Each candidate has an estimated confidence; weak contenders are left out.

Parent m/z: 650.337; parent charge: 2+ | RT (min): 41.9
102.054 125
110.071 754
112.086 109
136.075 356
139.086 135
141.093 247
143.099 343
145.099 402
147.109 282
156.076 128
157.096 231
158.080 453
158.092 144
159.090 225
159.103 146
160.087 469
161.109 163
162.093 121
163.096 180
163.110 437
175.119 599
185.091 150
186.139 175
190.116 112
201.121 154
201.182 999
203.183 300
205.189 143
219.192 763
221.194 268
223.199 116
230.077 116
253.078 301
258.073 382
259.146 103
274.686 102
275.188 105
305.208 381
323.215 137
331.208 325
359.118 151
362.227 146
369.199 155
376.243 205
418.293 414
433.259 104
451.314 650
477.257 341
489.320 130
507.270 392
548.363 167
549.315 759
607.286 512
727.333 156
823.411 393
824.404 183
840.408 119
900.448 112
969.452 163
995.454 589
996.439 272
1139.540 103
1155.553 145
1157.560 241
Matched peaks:
ion	m/z
y1+	175.119
y3+	331.208
y7+	823.411
b1+	362.227
b2+	477.257
b4+	727.333
b5+	840.408
b6+	969.452
y1-NH3+	158.092
imm. E	102.054
imm. R-NH3	112.086
whole tag	305.208
Sequence: (itraq8)-GDFCIEVGR
Confidence: 75%
Neutral mass: 1298.659 Da

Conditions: Source organism: Penaeus vannamei. Recorded for this sample: material: hepatopancreas; treatment: white spot syndrome virus infection; time: 12 h post infection. Enzyme: trypsin. Measurements were performed with Q Exactive HF as the instrument.